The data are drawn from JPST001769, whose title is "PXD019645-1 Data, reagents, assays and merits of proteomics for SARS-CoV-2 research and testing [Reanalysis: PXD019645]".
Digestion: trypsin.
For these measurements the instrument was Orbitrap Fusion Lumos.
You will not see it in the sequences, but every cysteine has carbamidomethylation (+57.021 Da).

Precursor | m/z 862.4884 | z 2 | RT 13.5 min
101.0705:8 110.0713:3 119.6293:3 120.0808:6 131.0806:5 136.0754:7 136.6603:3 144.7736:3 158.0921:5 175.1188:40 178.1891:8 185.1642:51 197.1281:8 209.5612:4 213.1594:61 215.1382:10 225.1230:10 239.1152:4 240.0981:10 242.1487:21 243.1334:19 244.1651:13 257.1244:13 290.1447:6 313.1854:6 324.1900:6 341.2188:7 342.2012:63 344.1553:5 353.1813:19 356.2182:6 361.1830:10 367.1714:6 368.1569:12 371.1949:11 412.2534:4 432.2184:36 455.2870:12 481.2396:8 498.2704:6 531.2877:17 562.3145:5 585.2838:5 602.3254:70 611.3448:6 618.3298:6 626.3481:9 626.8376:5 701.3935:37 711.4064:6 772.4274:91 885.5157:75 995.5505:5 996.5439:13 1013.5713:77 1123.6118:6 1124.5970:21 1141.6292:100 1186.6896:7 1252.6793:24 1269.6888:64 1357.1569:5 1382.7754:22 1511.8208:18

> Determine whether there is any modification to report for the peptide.
No modifications to list.

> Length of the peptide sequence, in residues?
16 amino acid residues.

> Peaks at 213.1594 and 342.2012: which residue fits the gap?
The two peaks differ by 129.0418; this matches glutamate (E), residue mass 129.0426.

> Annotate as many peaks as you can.
y1 at 175.12, y2 at 290.14, y3 at 361.18, y4 at 432.22, y5 at 531.29, y6 at 602.33, y7 at 701.39, y8 at 772.43, y9 at 885.52, y10 at 1013.57, y11 at 1141.63, y12 at 1269.69, y13 at 1382.78, y14 at 1511.82, b2 at 213.16, b3 at 342.20, b4 at 455.29, b6 at 711.41, y1-NH3 at 158.09, y3-NH3 at 344.16, y10-NH3 at 996.54, y11-H2O at 1123.61, y11-NH3 at 1124.60, y11-H2O++ at 562.31, y12-H2O++ at 626.35, y12-NH3++ at 626.84, b3-H2O at 324.19, a2 at 185.16, internal-LE-CO at 215.14, internal-LE-H2O at 225.12, internal-LQ at 242.15, internal-LE at 243.13, internal-QQ at 257.12, internal-QLA at 313.19, internal-AVAV at 341.22, internal-ELQ-H2O at 353.18, internal-LEL at 356.22, internal-ELQ at 371.19, internal-QLAV at 412.25, internal-LQQQ at 498.27, Imm-Q at 101.07

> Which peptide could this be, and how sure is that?
VLELQQQLAVAVAADR, 0.99

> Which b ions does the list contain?
b2, b3, b4 and b6.